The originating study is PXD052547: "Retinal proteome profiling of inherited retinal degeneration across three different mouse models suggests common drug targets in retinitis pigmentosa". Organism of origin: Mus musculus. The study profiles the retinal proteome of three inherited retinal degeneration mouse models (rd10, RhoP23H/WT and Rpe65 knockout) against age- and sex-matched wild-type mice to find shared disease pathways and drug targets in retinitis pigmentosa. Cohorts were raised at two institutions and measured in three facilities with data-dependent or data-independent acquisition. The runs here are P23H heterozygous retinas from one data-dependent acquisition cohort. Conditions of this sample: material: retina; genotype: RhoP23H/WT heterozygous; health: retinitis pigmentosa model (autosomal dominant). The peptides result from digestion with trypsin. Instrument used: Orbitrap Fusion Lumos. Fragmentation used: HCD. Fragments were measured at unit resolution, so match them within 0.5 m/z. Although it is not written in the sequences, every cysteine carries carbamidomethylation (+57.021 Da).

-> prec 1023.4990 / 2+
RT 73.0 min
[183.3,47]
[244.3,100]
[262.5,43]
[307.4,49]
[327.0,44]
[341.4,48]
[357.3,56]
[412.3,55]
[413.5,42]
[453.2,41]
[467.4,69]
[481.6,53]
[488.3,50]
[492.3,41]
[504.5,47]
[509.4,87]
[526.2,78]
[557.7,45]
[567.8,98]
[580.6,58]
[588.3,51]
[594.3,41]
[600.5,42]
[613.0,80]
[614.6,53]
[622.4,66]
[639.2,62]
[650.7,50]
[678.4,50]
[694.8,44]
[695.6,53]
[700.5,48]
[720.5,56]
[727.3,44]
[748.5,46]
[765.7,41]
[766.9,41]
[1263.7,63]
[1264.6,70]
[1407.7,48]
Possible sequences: {"IGIQNLGSPLWGDDICCK": 0.90}
Precursor error: +6.1 ppm
Intensity explained: 28%
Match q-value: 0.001
Organism: Mus musculus
Neutral mass: 2044.983 Da
Residues whose order the peaks leave open: I1-Q4, G7-S8, P9-D13, C17-K18
Fragment ions: {"307.4": "y2", "412.3": "b4", "467.4": "y3", "509.4": "b5-NH3", "526.2": "b5", "580.6": "y4", "622.4": "b6-NH3", "695.6": "y5", "1263.7": "y10", "1407.7": "y12"}